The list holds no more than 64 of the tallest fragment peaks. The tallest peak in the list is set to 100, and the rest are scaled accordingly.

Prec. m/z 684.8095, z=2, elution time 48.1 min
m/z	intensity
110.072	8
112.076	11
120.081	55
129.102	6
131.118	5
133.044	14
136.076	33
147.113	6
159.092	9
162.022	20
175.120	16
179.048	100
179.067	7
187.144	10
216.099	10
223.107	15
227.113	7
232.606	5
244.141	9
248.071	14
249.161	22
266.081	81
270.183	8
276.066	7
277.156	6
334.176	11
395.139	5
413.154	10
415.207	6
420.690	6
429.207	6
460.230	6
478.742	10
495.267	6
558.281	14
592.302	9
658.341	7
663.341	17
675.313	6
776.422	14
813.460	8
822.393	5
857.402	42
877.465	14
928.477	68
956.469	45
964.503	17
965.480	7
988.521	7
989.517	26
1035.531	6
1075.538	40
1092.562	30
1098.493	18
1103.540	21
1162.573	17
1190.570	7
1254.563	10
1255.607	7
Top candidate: SRWQQGNVFSC[+57.0215] (confidence 99%)
Mods: carbamidomethylation on C11 | Molecular formula: C58H85N19O18S | Precursor error: +0.3 ppm | Explained intensity: 58% | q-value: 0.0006 | Precursor neutral mass: 1367.604 Da | Cleavage: one end was not made by the enzyme
Ions assigned: 120.08: immonium F, 133.04: immonium C(cam), 159.09: immonium W, 179.05: y(1), 227.11: b(2)-NH3, 244.14: b(2), 248.07: y(2)-H2O, 266.08: y(2), 334.18: VFS internal, 395.14: y(3)-H2O, 413.15: y(3), 420.69: b(7)-NH3++, 429.21: b(7)++, 478.74: b(8)++, 558.28: b(4), 857.40: b(7), 928.48: a(8), 956.47: b(8), 1075.54: a(9), 1103.54: b(9), 1162.57: a(10), 1190.57: b(10)

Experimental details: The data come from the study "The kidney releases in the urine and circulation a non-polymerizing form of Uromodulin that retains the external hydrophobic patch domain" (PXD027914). The analysed material came from Homo sapiens. Sample details: material: urine; method: Orbitrap Exploris 480, FAIMS 3 compensation voltages, 180 min gradient. The protease here was trypsin. The data were collected using HCD fragmentation.